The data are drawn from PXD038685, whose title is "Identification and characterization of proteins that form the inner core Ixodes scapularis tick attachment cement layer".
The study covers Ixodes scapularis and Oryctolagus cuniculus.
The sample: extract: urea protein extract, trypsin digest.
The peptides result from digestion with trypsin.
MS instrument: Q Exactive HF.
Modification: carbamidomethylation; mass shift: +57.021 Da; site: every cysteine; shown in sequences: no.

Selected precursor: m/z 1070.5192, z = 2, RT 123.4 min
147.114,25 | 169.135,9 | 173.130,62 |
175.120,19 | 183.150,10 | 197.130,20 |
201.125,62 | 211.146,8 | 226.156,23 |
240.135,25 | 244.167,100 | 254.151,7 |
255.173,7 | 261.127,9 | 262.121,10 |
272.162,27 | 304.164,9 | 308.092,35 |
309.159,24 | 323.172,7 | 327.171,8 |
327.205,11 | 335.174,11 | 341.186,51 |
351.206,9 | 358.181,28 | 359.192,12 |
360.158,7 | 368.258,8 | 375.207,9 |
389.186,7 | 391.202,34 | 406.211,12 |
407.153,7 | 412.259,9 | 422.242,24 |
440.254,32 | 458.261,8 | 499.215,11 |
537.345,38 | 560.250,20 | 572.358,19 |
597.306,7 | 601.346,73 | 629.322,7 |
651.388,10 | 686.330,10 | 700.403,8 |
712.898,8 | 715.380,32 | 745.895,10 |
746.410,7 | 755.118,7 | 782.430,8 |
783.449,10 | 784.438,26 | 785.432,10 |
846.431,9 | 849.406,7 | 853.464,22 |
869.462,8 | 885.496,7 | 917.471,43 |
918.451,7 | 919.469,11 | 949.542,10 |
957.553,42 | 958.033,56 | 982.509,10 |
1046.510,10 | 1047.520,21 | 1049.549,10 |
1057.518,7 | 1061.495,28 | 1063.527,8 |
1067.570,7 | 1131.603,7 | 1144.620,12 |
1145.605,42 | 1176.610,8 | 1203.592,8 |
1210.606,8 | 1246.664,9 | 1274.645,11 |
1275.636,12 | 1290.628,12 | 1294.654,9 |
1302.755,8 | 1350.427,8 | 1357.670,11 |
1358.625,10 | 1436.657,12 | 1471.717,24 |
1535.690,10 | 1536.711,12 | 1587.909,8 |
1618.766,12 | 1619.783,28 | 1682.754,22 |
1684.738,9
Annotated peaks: 147.114 (y1 +K), 244.167 (y2 +P), 391.202 (y3 +M[+15.9949]), 601.346 (y5 +PI), 715.380 (y6 +N), 846.431 (y7 +M), 917.471 (y8 +A), 1046.510 (y9 +E), 1274.645 (y11 +DL), 1535.690 (y13 +NM[+15.9949]), 1682.754 (y14 +F), 201.125 (b2 +SI), 272.162 (b3 +A), 359.192 (b4 +S), 458.261 (b5 +V), 226.156 (y2-H2O), 327.205 (y3-CH4SO), 537.345 (y5-CH4SO), 651.388 (y6-CH4SO), 782.430 (y7-CH4SO), 853.464 (y8-CH4SO), 982.509 (y9-CH4SO), 254.151 (b3-H2O), 341.186 (b4-H2O), 440.254 (b5-H2O), 1618.766 (b15-H2O), 173.130 (a2), 1061.495 (precursor-H2O++), 358.181 (internal PIM[+15.9949])
Leading candidate: SIASVFNM[+15.9949]DLEAMNPIM[+15.9949]PK
Probability: 0.99
Formula: C92H150N22O30S3 | Theoretical neutral mass: 2139.0050 Da | Bond coverage: 14 of 18 | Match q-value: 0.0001 | From protein: Putative vitellogenin-1 (A0A4D5RGV6) | Residues: 134-152 | Taxon: Ixodes scapularis | Neutral mass: 2139.024 Da | Residues whose order the peaks leave open: S1-I2, N7-M8, D9-L10, P15-I16